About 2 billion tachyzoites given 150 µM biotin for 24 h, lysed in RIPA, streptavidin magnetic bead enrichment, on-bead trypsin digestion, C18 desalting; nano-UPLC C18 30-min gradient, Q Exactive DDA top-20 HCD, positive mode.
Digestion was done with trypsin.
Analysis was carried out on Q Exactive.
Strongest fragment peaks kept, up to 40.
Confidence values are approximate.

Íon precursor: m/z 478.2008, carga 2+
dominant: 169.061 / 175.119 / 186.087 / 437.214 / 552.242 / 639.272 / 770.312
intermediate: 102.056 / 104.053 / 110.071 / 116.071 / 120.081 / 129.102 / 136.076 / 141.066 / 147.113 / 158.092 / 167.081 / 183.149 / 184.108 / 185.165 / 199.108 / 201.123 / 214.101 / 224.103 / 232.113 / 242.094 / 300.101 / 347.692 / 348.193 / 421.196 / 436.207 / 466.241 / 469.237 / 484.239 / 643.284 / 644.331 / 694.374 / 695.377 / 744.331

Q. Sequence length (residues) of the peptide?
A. The peptide has 8 residues.

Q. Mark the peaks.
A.
175.119: y(1)
437.214: y(3)
552.242: y(4)
639.272: y(5)
770.312: y(6)
186.087: b(2)
169.061: b(2)-NH3
300.101: b(3)-NH3
158.092: a(2)
104.053: immonium M
120.081: immonium F

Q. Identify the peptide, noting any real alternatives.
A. ANMSDFDR
Conf.: 99%

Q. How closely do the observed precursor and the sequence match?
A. Theoretical m/z = 478.2005, thus error = +0.5 ppm.

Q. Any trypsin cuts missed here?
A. None present.

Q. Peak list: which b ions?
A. b2.

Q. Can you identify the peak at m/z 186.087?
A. Peak m/z 186.087 -> b(2): the first 2 residues (AN), charge 1+.